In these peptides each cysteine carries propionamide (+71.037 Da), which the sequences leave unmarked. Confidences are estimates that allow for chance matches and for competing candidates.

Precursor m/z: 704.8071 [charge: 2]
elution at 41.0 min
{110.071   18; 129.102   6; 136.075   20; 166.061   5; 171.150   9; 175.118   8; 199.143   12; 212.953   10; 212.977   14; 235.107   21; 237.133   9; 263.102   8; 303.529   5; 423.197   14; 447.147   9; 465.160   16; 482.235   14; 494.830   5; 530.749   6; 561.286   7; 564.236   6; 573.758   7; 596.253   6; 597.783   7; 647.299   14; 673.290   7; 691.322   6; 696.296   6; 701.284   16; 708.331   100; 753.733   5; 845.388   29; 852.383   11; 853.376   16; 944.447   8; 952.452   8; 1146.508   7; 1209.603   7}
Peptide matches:
1) N[+0.9840]FSDVHPEYGSR	confident, 99%
Molecular formula: C61H85N17O22 | Calculated monoisotopic mass: 1407.6055 Da | Mass error: -4.2 ppm | Cleavages seen: 7 of 11 | Source protein: Catalase (CAT, P00432) | Residues: 481-492 | Observed mass: 1407.600 Da
Interpreted peaks:
{110.071   18 <Imm-H>; 129.102   6 <n/a>; 136.075   20 <Imm-Y>; 166.061   5 <n/a>; 171.150   9 <n/a>; 175.118   8 <y1>; 199.143   12 <n/a>; 212.953   10 <n/a>; 212.977   14 <n/a>; 235.107   21 <a2>; 237.133   9 <int. VH>; 263.102   8 <b2>; 303.529   5 <n/a>; 423.197   14 <y7(2+)>; 447.147   9 <b4-H2O>; 465.160   16 <b4>; 482.235   14 <y4>; 494.830   5 <n/a>; 530.749   6 <n/a>; 561.286   7 <n/a>; 564.236   6 <b5>; 573.758   7 <y10(2+)>; 596.253   6 <n/a>; 597.783   7 <n/a>; 647.299   14 <y11(2+)>; 673.290   7 <a6>; 691.322   6 <n/a>; 696.296   6 <p-NH3(2+)>; 701.284   16 <b6>; 708.331   100 <y6>; 753.733   5 <n/a>; 845.388   29 <y7>; 852.383   11 <n/a>; 853.376   16 <n/a>; 944.447   8 <y8>; 952.452   8 <n/a>; 1146.508   7 <y10>; 1209.603   7 <n/a>}

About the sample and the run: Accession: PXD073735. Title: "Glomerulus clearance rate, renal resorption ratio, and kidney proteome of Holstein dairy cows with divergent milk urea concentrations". Species sampled: Bos taurus. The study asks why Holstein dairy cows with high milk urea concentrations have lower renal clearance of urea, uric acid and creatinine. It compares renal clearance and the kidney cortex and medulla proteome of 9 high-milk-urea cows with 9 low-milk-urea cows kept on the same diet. Conditions of this sample: strain: German Holstein; material: kidney cortex and medulla; medium: total mixed ration, 15% crude protein. The protein sample was treated with trypsin for digestion. The mass spectrometer used for acquisition was Q Exactive HF.